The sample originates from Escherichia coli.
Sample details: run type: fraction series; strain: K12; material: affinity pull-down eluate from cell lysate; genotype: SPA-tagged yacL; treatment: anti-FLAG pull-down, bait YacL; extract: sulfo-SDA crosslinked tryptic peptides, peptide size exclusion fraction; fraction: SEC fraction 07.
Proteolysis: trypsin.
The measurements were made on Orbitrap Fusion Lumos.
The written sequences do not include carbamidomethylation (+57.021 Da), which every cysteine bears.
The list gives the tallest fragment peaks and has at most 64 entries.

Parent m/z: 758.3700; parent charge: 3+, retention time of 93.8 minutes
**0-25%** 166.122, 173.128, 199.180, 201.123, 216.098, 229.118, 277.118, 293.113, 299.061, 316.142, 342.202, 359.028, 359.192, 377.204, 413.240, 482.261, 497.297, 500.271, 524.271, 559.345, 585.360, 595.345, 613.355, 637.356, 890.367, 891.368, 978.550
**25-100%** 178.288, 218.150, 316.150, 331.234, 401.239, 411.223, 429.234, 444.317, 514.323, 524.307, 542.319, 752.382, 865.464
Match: SQSMVDGNAYELLLDLFETK (0.90)
Elemental formula: C100H157N23O35S
Calculated mass: 2272.0933 Da
Precursor error: -2.3 ppm
Matched intensity: 16%
Bonds covered: 8 of 19
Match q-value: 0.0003
Species: Escherichia coli
Observed mass: 2272.088 Da
Residues the ladder does not order: S1-Q2, S3-A9, Y10-L12, E18-K20
Peak annotations: b2 216.098; y3-18 359.192; y3 377.204; y4 524.271; y5 637.356; y6 752.382; y7 865.464; b9 890.367; b9 iso1 891.368; y8 978.550